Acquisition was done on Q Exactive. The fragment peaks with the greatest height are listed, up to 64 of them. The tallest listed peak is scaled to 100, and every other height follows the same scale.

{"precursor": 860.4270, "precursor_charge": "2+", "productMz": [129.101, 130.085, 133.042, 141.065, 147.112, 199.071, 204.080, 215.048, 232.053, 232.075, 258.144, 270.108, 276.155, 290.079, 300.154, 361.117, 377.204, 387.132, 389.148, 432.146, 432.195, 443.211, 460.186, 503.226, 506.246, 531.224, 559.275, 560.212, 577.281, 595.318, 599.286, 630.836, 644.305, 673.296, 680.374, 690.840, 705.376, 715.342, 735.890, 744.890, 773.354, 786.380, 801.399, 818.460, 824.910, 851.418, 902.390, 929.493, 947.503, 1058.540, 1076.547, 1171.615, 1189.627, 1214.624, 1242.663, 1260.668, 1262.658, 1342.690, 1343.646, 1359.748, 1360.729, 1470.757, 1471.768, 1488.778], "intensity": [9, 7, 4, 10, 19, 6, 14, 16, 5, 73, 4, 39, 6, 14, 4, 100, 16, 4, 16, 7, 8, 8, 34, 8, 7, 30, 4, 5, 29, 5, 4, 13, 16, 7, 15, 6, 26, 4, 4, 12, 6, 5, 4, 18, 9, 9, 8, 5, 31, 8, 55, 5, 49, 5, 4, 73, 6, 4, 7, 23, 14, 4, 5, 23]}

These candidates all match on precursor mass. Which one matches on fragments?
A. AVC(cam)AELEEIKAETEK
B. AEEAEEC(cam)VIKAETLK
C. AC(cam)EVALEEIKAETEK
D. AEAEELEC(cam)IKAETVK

Answer: C
b and y ions matched in the spectrum: 18 for A, 2 for B, 26 for C and 2 for D.

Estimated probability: 0.99
Labelled peaks:
y1-H2O: 129.10
y1-NH3: 130.09
immonium C(cam): 133.04
y1: 147.11
a2: 204.08
b2: 232.08
y2-H2O: 258.14
y2: 276.16
internal C(cam)E: 290.08
internal EVA: 300.15
b3: 361.12
y3: 377.20
internal C(cam)EV: 389.15
a4: 432.20
internal ALEE: 443.21
b4: 460.19
a5: 503.23
y4: 506.25
b5: 531.22
y5-H2O: 559.28
y5: 577.28
y10^2: 595.32
y11^2: 630.84
b6: 644.31
y12^2: 680.37
y6: 705.38
y13-H2O^2: 735.89
y13^2: 744.89
b7: 773.35
y7: 818.46
y14^2: 824.91
prec-H2O^2: 851.42
b8: 902.39
y8-H2O: 929.49
y8: 947.50
y9-H2O: 1058.54
y9: 1076.55
y10-H2O: 1171.62
y10: 1189.63
y11-H2O: 1242.66
y11: 1260.67
b12: 1343.65
y12: 1359.75
y12 M+1: 1360.73
y13-H2O: 1470.76
y13-H2O M+1: 1471.77
y13: 1488.78